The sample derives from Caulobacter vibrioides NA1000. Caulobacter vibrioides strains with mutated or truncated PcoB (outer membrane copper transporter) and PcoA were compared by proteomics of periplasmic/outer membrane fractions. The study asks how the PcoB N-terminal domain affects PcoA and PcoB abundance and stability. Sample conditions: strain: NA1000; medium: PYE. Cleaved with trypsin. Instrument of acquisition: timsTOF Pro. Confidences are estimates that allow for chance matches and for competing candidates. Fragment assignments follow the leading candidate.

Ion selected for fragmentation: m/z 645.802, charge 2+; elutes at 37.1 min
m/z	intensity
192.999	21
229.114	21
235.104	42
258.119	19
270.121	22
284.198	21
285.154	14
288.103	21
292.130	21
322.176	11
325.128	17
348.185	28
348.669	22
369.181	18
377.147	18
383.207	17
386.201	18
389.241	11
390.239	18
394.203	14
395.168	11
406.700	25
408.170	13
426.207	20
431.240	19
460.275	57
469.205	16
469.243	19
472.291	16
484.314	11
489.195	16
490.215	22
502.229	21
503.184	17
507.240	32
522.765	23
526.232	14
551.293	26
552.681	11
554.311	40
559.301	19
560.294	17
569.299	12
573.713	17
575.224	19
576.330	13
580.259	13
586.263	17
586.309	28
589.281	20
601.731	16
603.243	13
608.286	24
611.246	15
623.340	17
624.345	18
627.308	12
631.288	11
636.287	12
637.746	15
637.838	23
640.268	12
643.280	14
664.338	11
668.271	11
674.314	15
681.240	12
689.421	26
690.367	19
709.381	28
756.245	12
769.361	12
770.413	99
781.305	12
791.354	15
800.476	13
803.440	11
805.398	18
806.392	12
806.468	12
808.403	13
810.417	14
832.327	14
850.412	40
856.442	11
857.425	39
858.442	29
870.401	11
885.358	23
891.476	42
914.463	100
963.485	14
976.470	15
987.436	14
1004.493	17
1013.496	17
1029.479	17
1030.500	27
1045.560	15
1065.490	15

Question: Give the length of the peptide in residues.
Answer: Residue count: 12.

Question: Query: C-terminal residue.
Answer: K (lysine).

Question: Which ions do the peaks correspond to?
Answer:
389.241  y_3
460.275  y_4
623.340  y_5
770.413  y_6
857.425  y_7
914.463  y_8
1029.479  y_9
377.147  b_4
668.271  b_7
580.259  y_10-17^2
608.286  y_11-18^2
503.184  b_6-18
292.130  internal GSF
469.205  internal SFYA

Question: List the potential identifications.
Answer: GGFDGSFYALEK
Posterior probability: 99%

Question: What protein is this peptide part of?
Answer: Protein tyrosine phosphatase CtpA (ctpA, A0A0H3C5L5), residues 68 to 79.